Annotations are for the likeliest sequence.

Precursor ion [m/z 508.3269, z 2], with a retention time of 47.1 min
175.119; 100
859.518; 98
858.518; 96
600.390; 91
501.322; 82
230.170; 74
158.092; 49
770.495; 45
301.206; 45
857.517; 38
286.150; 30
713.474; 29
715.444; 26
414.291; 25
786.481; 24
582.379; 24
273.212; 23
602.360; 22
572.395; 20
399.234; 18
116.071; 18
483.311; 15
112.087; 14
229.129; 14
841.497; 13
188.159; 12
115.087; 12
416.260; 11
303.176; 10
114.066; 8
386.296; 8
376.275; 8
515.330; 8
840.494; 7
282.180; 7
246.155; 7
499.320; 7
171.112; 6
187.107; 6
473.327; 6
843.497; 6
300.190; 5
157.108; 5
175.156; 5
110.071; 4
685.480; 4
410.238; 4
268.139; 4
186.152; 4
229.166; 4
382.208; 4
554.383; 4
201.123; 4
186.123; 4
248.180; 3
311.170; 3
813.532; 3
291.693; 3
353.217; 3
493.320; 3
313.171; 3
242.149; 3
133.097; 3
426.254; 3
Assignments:
- 175.119: y1+
- 246.155: y2+
- 303.176: y3+
- 416.260: y4+
- 515.330: y5+
- 602.360: y6+
- 715.444: y7+
- 301.206: b1+
- 414.291: b2+
- 501.322: b3+
- 600.390: b4+
- 713.474: b5+
- 770.495: b6+
- 157.108: y1-H2O+
- 158.092: y1-NH3+
- 229.129: y2-NH3+
- 286.150: y3-NH3+
- 399.234: y4-NH3+
- 483.311: b3-H2O+
- 582.379: b4-H2O+
- 273.212: a1+
- 386.296: a2+
- 473.327: a3+
- 572.395: a4+
- 685.480: a5+
- 499.320: precursor-H2O++
- 171.112: internal LG
- 187.107: internal SV
- 201.123: internal LS
- 242.149: internal LGA
- 282.180: internal LSV-H2O
- 300.190: internal LSV
- 112.087: immonium R-NH3
- 230.170: intact tag
Plausible peptides:
1) [+229.1629]-ALSVLGAR, probability 99%
Mods: a TMT 6/10/11-plex tag on the N-terminus | Precursor mass error: +0.4 ppm | Cleavages seen: 7 of 7 | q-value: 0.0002

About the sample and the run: Cleaved with trypsin.